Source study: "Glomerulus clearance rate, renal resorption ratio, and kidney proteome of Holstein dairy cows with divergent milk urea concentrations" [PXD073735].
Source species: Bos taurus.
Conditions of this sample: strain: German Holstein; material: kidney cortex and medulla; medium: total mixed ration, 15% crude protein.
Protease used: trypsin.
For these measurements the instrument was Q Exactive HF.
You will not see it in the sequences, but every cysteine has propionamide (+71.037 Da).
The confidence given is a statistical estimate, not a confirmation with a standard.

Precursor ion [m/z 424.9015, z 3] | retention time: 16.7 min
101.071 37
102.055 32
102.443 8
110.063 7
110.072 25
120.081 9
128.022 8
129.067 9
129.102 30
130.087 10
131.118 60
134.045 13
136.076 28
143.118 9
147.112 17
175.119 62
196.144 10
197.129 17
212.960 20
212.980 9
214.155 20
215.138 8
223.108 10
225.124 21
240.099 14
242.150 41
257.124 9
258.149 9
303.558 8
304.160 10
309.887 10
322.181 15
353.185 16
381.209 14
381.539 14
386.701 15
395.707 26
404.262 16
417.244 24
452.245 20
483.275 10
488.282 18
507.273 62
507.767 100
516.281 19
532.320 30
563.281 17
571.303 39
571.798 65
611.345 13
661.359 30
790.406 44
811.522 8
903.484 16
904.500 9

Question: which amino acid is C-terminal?
R, arginine.

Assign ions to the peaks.
y1 +R (175.119); y3 +TK (404.262); y4 +Q (532.320); y5 +E (661.359); y6 +E (790.406); y6^2+ (395.707); y7 +L (903.484); y7^2+ (452.245); y8^2+ +Q (516.281); b2 +LQ (242.150); y4-NH3^2+ (258.149); y5-H2O^2+ (322.181); y6-H2O^2+ (386.701); y8-H2O^2+ (507.273); y8-NH3^2+ (507.767); y9-H2O^2+ (571.303); y9-NH3^2+ (571.798); b2-NH3 (225.124); b3-NH3 (353.185); a2 (214.155); internal QQ (257.124); immonium Q (101.071); immonium E (102.055)

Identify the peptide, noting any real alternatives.
- LQQLEEQTKR, very strong

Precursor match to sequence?
The calculated m/z is 424.9017, so the error is -0.5 ppm.